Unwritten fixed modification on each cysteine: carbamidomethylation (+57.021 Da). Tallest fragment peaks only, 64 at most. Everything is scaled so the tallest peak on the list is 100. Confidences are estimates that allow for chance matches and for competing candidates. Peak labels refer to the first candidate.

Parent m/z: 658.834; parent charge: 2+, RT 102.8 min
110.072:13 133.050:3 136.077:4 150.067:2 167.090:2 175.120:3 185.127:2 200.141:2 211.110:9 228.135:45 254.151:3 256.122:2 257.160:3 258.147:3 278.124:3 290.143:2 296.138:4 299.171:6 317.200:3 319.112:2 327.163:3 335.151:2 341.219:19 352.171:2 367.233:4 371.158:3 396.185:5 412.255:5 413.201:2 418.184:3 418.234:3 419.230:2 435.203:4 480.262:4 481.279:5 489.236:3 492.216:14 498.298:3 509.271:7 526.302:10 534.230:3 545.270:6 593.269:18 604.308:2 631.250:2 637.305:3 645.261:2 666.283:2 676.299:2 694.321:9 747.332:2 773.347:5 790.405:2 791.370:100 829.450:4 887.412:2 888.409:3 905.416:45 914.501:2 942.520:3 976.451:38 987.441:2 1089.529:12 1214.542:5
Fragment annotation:
791.370,y7+
905.416,y8+
228.135,b2+
976.451,y9+
341.219,b3+
593.269,y5+
492.216,y4+
1089.529,y10+
526.302,b5+
211.110,b2-NH3+
694.321,y6+
509.271,b5-NH3+
299.171,int(NIA)
545.270,y10++
396.185,y7++
412.255,b4+
435.203,y3+
258.147,y2-NH3+
257.160,y2-H2O+
185.127,int(IA)
200.141,a2+
676.299,y6-H2O+
887.412,y8-H2O+
First choice: LNIANPTTGCQK
Reliability: almost certain
Lower-ranked matches: -
Molecular formula: C54H93N17O19S | Bonds covered: 8 of 11 | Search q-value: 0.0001 | Precursor neutral mass: 1315.653 Da | Residues the ladder does not order: L1-N2, C10-K12

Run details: Conditions of this sample: organism: Hordeum vulgare; strain: Golden Promise; material: embryo; extract: phosphopeptide enrichment (HAMMOC, titania). Protease: trypsin. The instrument in this experiment was TripleTOF 5600.